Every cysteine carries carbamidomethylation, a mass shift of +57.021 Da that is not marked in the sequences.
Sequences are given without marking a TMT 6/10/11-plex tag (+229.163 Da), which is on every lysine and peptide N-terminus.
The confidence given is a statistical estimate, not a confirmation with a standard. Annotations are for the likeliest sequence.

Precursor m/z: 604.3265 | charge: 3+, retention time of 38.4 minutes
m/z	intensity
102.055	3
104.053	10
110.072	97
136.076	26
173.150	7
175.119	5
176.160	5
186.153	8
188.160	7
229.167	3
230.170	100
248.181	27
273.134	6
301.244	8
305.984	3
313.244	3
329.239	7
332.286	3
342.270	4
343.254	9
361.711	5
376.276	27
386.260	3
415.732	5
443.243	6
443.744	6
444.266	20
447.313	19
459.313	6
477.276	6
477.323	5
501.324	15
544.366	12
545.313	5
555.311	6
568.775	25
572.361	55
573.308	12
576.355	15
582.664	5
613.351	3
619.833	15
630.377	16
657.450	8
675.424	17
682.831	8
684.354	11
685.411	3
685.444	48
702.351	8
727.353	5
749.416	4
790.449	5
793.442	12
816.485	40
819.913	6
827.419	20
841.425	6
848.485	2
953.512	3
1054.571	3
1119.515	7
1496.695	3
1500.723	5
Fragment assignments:
230.170	whole tag
376.276	y1+
136.076	immonium Y
568.775	b7++
444.266	b2+
447.313	y2+
675.424	y4+
576.355	y3+
619.833	y8++
573.308	b3+
684.354	y9++
682.831	b9++
702.351	b4+
301.244	a1+
1119.515	b7-NH3+
329.239	b1+
841.425	b5-NH3+
555.311	y7++
790.449	y5+
545.313	a3+
953.512	y6+
102.055	immonium E
Top candidate: VDEERYDVEAK [0.99]
PTMs: only the fixed ones; Monoisotopic mass: 1809.9514 Da; Share of listed intensity explained: 41%; Cleavages seen: 10 of 10; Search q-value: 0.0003; From protein: Troponin I, cardiac muscle (Tnni3, P48787); Protein positions: 108-118; Order not fixed by the main ion series: none

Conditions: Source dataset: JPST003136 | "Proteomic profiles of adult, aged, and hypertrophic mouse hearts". The sample was taken from Mus musculus. Sample details: strain: C57BL/6J; material: heart left ventricle. The digesting enzyme was trypsin. Spectra were recorded on Q Exactive using HCD fragmentation.